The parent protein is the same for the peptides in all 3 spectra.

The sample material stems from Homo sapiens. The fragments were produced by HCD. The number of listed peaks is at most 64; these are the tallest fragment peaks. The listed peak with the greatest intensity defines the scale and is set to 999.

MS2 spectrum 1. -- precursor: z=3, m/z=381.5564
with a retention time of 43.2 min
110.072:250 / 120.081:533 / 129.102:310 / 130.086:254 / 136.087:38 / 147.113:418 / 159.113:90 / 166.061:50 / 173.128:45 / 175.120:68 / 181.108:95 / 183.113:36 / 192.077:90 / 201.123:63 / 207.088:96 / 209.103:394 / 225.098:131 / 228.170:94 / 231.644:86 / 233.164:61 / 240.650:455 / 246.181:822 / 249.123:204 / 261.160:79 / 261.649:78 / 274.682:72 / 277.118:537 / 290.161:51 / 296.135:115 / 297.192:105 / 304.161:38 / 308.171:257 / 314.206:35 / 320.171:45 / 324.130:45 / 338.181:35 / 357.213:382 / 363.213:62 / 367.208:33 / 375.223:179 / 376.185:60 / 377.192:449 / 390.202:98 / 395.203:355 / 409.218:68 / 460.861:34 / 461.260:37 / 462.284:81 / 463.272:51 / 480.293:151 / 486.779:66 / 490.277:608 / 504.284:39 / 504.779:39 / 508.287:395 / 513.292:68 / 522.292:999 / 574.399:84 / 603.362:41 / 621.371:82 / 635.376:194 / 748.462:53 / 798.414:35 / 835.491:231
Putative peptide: VAHSIIFEVK
Match confidence: 0.99
Peak labels:
m/z 110.072: imm H
m/z 120.081: imm F
m/z 129.102: y1-H2O
m/z 130.086: y1-NH3
m/z 147.113: y1
m/z 173.128: internal-SI-CO
m/z 181.108: internal-AH-CO
m/z 183.113: internal-SI-H2O
m/z 201.123: internal-SI
m/z 207.088: internal-HS-H2O
m/z 209.103: internal-AH
m/z 225.098: internal-HS
m/z 228.170: y2-H2O
m/z 233.164: internal-IF-CO
m/z 246.181: y2
m/z 249.123: internal-FE-CO
m/z 261.160: internal-IF
m/z 261.649: y4++
m/z 277.118: internal-FE
m/z 290.161: b3-H2O
m/z 296.135: internal-AHS
m/z 308.171: b3
m/z 314.206: internal-SII
m/z 320.171: internal-HSI-H2O
m/z 338.181: internal-HSI
m/z 357.213: y3-H2O
m/z 367.208: a4
m/z 375.223: y3
m/z 376.185: internal-FEV
m/z 377.192: b4-H2O
m/z 390.202: internal-IFE
m/z 395.203: b4
m/z 409.218: internal-AHSI
m/z 480.293: a5
m/z 486.779: y8++
m/z 490.277: b5-H2O
m/z 504.284: y4-H2O
m/z 508.287: b5
m/z 513.292: y9-H2O++
m/z 522.292: y4
m/z 603.362: b6-H2O
m/z 621.371: b6
m/z 635.376: y5
m/z 748.462: y6
m/z 835.491: y7

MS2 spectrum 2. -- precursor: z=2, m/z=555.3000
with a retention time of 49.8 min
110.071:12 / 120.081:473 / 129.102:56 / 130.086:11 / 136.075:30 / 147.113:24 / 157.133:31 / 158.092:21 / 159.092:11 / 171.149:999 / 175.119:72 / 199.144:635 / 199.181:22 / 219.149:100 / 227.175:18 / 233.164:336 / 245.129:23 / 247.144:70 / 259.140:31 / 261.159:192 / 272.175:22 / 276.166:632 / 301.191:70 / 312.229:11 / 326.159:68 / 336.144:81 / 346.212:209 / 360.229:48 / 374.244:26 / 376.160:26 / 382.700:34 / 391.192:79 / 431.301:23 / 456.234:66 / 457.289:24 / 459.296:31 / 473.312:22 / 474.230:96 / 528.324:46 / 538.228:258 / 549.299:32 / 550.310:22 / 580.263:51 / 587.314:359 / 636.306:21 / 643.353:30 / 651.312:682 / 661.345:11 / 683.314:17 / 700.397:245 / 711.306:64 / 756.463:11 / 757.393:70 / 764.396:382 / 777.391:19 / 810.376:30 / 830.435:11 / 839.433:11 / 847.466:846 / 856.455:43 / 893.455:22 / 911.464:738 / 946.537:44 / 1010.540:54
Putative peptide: VVFLLM[Oxidation]DTR
Match confidence: 0.90
Peak labels:
m/z 120.081: imm F
m/z 158.092: y1-NH3
m/z 171.149: a2
m/z 175.119: y1
m/z 199.144: b2
m/z 199.181: internal-LL-CO
m/z 219.149: internal-VF-CO
m/z 227.175: internal-LL
m/z 233.164: internal-FL-CO
m/z 247.144: internal-VF
m/z 259.140: y2-NH3
m/z 261.159: internal-FL
m/z 276.166: y2
m/z 326.159: y5++
m/z 346.212: b3
m/z 360.229: internal-VFL
m/z 374.244: internal-FLL
m/z 382.700: y6++
m/z 391.192: y3
m/z 431.301: a4
m/z 456.234: y7++
m/z 459.296: b4
m/z 473.312: internal-VFLL
m/z 474.230: y4-CH4SO
m/z 538.228: y4
m/z 587.314: y5-CH4SO
m/z 651.312: y5
m/z 700.397: y6-CH4SO
m/z 764.396: y6
m/z 847.466: y7-CH4SO
m/z 893.455: y7-H2O
m/z 911.464: y7
m/z 946.537: y8-CH4SO
m/z 1010.540: y8

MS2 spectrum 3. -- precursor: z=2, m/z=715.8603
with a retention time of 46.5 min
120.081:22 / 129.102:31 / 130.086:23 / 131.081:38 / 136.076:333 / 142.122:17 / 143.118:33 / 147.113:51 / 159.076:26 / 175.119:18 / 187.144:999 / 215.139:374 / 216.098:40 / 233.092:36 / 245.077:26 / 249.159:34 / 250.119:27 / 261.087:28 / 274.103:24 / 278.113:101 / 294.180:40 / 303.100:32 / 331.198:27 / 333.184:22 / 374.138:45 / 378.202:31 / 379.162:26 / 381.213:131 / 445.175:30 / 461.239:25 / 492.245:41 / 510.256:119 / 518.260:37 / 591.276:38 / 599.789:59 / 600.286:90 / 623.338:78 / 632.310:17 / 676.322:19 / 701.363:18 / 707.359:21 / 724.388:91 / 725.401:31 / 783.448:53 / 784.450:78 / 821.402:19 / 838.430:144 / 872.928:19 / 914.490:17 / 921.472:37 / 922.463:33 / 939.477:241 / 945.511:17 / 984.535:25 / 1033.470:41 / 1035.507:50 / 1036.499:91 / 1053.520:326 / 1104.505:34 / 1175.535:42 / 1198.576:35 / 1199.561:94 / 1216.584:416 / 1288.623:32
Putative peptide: TLYNTNTLESFK
Match confidence: 0.99
Peak labels:
m/z 120.081: imm F
m/z 129.102: y1-H2O
m/z 130.086: y1-NH3
m/z 136.076: imm Y
m/z 147.113: y1
m/z 187.144: a2
m/z 215.139: b2
m/z 216.098: internal-NT
m/z 250.119: internal-YN-CO
m/z 278.113: internal-YN
m/z 294.180: y2
m/z 378.202: b3
m/z 379.162: internal-YNT
m/z 381.213: y3
m/z 461.239: y8-H2O++
m/z 492.245: b4
m/z 510.256: y4
m/z 518.260: y9-H2O++
m/z 599.789: y10-H2O++
m/z 600.286: y10-NH3++
m/z 623.338: y5
m/z 724.388: y6
m/z 821.402: y7-NH3
m/z 838.430: y7
m/z 921.472: b8
m/z 939.477: y8
m/z 1035.507: y9-H2O
m/z 1036.499: y9-NH3
m/z 1053.520: y9
m/z 1198.576: y10-H2O
m/z 1199.561: y10-NH3
m/z 1216.584: y10

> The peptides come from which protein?
Ubiquitin-like modifier-activating enzyme ATG7 (ATG7, O95352).

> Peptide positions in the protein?
TLYNTNTLESFK (86-97), VAHSIIFEVK (279-288), VVFLLMDTR (470-478).

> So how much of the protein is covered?
They account for 31 of the protein's 703 residues (4%).